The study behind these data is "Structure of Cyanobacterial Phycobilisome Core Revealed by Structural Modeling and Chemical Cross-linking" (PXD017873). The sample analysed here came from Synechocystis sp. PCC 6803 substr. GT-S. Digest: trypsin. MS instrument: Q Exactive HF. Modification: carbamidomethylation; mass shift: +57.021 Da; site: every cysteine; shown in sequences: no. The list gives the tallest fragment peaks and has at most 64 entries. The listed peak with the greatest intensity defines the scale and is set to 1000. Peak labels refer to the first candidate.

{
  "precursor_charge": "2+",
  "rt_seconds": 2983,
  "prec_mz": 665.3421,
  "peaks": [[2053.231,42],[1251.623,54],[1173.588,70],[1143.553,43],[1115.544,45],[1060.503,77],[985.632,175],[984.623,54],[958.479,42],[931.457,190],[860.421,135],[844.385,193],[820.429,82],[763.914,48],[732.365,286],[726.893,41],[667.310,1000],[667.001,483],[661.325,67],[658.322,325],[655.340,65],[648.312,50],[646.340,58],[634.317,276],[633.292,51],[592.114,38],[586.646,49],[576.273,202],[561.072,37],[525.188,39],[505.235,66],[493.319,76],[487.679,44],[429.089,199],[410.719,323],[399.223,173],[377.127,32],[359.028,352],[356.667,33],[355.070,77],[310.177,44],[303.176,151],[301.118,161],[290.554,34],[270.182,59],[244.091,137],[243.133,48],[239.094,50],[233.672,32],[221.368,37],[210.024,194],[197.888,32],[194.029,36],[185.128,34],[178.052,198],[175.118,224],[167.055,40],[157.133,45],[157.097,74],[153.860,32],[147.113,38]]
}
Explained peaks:
* 175.118 = y1
* 303.176 = y2
* 505.235 = y4
* 576.273 = y5
* 732.365 = y7
* 860.421 = y8
* 931.457 = y9
* 1060.503 = y10
* 1173.588 = y11
* 157.097 = b1
* 270.182 = b2
* 399.223 = b3
* 655.340 = b6
* 658.322 = y6-NH3
Ranking: {"(carb)-IIEAQGVADSQR": "fairly confident, 90%"}
Formula: C54H92N18O21; Calculated mass: 1328.6684 Da; Error: +0.9 ppm; Backbone bonds with an ion: 10 of 11; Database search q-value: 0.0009; Species: Synechocystis sp.; Neutral mass: 1328.670 Da; Stretches of unproven order: D9-S10